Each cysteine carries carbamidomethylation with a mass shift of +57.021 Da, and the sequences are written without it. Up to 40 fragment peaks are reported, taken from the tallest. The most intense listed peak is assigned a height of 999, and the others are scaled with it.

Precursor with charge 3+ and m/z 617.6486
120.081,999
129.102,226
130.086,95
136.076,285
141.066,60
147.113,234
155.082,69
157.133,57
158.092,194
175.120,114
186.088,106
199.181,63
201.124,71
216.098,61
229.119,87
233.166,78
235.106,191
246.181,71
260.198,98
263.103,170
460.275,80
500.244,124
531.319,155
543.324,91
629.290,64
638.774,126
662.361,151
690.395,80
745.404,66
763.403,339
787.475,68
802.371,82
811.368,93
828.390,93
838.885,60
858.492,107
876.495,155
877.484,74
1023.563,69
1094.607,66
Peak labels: 147.113: y1 | 260.198: y2 | 460.275: y4 | 531.319: y5 | 662.361: y6 | 763.403: y7 | 876.495: y8 | 1023.563: y9 | 1094.607: y10 | 186.088: b2 | 500.244: b5 | 629.290: b6 | 828.390: b8 | 129.102: y1-H2O | 130.086: y1-NH3 | 745.404: y7-H2O | 858.492: y8-H2O | 811.368: b8-NH3 | 158.092: a2 | 201.124: int VE-CO | 216.098: int TN | 229.119: int VE | 120.081: imm F
Shortlist:
- NATNVEQAFLTMAAEIK [99%]
Chemical formula: C80H131N21O27S | Calculated mass: 1849.9244 Da | Precursor error: -0.2 ppm | Matched intensity: 68% | Order not shown by the fragments: N1-A2, T3-V5, A14-E15

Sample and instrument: Proteolysis: trypsin. The instrument was Q Exactive HF.